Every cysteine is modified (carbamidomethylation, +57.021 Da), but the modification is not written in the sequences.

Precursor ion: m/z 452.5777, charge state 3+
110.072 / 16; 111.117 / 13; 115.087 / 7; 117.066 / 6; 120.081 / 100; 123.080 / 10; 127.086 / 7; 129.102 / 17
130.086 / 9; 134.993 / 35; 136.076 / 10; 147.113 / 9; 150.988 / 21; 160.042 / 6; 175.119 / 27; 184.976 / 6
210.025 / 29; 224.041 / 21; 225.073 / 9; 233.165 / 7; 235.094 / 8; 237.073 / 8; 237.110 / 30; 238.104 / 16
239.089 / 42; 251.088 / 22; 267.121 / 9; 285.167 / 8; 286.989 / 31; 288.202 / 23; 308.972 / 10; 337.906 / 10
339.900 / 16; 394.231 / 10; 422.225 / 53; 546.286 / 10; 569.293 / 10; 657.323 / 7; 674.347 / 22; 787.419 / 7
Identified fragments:
y_1 175.12
y_2 288.20
y_4 546.29
y_5 674.35
y_6 787.42
b_2 285.17
b_3 422.23
b_4 569.29
y_5-NH3 657.32
a_3 394.23
imm H 110.07
imm F 120.08
Leading candidate: RQHFLQEELR 99%
Modified residues: none
Chemical formula: C59H94N20O17
Matched intensity: 41%
Backbone bonds with an ion: 7 of 9
Neutral mass: 1354.711 Da

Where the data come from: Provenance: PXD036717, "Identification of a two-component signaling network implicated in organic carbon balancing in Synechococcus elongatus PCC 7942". organism=Synechococcus elongatus PCC 7942 = FACHB-805. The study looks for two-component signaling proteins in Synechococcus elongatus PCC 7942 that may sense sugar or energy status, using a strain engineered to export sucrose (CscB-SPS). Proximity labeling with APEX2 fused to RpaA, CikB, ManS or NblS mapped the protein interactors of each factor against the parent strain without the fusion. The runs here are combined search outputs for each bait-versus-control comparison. Sample conditions: strain: PCC 7942; material: cells; genotype: sucrose export strain (CscB-SPS); extract: streptavidin-enriched biotinylated proteins; comparison: NblS-APEX2 bait versus parent strain without fusion. Digest: trypsin. Mass spectrometer used: Q Exactive. The peak lists were processed by MaxQuant, which moves fragments of known charge to their 1+ m/z.